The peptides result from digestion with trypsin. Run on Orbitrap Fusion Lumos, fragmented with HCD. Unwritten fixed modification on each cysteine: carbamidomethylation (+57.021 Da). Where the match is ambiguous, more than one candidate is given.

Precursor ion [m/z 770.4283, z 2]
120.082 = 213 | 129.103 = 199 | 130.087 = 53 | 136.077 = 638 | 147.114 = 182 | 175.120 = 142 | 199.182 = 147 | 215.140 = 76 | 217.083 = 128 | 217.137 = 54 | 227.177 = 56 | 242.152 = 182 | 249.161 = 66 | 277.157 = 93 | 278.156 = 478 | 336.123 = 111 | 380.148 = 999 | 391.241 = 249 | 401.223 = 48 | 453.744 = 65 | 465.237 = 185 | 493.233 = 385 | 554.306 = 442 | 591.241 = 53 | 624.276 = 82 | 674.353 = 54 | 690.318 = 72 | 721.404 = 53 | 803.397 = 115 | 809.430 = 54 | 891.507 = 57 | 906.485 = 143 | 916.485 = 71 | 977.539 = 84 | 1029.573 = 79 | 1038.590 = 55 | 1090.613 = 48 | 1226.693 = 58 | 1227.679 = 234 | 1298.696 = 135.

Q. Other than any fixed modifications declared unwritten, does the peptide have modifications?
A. Negative.

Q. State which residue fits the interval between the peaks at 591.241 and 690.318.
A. Subtraction gives 99.077, which matches the residue mass of valine (V) (99.068).

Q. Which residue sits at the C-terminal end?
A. That is arginine (R).

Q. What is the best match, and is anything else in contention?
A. IQAPTLLIVGEDDR (confidence 99%)

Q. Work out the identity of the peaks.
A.
y1: 175.120
b2: 242.152
y5: 591.241
y6: 690.318
y7: 803.397
y8: 916.485
y9: 1029.573
y11: 1227.679
y12: 1298.696

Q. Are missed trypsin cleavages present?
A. Zero.

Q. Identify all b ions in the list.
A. b2.

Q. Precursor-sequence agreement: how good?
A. The expected m/z is 770.4225, making the error +7.5 ppm.

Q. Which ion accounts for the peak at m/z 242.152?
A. m/z 242.152 is identified as b2, representing the first 2 residues (IQ), charge 1+.